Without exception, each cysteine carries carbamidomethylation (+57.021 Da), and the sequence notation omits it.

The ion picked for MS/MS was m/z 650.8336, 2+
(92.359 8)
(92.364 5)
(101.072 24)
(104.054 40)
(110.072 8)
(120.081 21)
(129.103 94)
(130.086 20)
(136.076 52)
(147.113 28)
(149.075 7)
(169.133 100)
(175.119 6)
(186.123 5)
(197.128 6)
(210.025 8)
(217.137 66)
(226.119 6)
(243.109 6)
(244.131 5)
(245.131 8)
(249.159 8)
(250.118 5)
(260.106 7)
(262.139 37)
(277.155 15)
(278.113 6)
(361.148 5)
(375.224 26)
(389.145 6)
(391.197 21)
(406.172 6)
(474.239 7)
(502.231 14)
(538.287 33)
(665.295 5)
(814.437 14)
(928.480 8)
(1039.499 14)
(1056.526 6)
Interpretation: IMQNYIYIDK, probability 99%
Modified residues: none
Chemical formula: C60H93N13O17S
Theoretical neutral mass: 1299.6533 Da
Explained intensity: 72%
Cleavages seen: 7 of 9
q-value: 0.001
Precursor neutral mass: 1299.653 Da
Ions assigned: 101.072 is imm. Q; 104.054 is imm. M; 129.103 is y1-H2O; 130.086 is y1-NH3; 136.076 is imm. Y; 147.113 is y1; 217.137 is a2; 243.109 is int(QN); 244.131 is y2-H2O; 245.131 is b2; 249.159 is int(YI-CO); 250.118 is int(NY-CO); 260.106 is int(MQ); 262.139 is y2; 277.155 is int(YI); 278.113 is int(NY); 375.224 is y3; 391.197 is int(NYI); 406.172 is int(QNY); 538.287 is y4; 814.437 is y6; 928.480 is y7; 1039.499 is y8-NH3; 1056.526 is y8

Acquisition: This one is from Salmo salar. Sample conditions: material: skin mucus; time: 7 weeks of feeding. Proteins were subjected to digestion with trypsin. Instrument: Q Exactive; fragmentation: HCD.